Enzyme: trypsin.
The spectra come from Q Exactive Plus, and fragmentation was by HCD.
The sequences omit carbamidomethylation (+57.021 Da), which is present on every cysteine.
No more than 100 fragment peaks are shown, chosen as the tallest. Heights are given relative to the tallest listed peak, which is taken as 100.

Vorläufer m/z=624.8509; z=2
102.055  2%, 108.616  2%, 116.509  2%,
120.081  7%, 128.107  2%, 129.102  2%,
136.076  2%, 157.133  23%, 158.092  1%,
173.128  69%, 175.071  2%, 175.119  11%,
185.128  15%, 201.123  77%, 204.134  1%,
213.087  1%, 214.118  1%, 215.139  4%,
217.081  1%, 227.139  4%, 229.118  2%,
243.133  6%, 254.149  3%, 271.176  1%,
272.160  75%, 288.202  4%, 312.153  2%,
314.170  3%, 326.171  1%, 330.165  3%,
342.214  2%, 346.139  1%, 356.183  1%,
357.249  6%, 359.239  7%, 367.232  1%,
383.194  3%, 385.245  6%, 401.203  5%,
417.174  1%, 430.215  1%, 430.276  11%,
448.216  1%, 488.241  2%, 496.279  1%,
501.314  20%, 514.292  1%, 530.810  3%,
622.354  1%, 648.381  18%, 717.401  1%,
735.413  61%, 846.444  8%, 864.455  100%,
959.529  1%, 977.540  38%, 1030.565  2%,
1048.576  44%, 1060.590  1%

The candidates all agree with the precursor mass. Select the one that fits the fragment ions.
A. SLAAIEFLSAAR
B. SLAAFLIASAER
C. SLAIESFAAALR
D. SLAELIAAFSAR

It's C: SLAIESFAAALR. For the b and y ions, the match counts are 5 for A, 5 for B, 13 for C and 8 for D.

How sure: secure
Fragment assignments: imm(E) = 102.055, imm(F) = 120.081, LA-CO internal = 157.133, y1-NH3 = 158.092, a2 = 173.128, y1 = 175.119, LA internal = 185.128, b2 = 201.123, AAA internal = 214.118, IE-CO internal = 215.139, ES internal = 217.081, IE internal = 243.133, b3-H2O = 254.149, y2-NH3 = 271.176, b3 = 272.160, y2 = 288.202, IES-H2O internal = 312.153, AIE internal = 314.170, IES internal = 330.165, y3-NH3 = 342.214, a4 = 357.249, y3 = 359.239, b4-H2O = 367.232, b4 = 385.245, AIES internal = 401.203, y4 = 430.276, b5-H2O = 496.279, y5 = 501.314, y6 = 648.381, y7-H2O = 717.401, y7 = 735.413, y8-H2O = 846.444, y8 = 864.455, y9-H2O = 959.529, y9 = 977.540, y10-H2O = 1030.565, y10 = 1048.576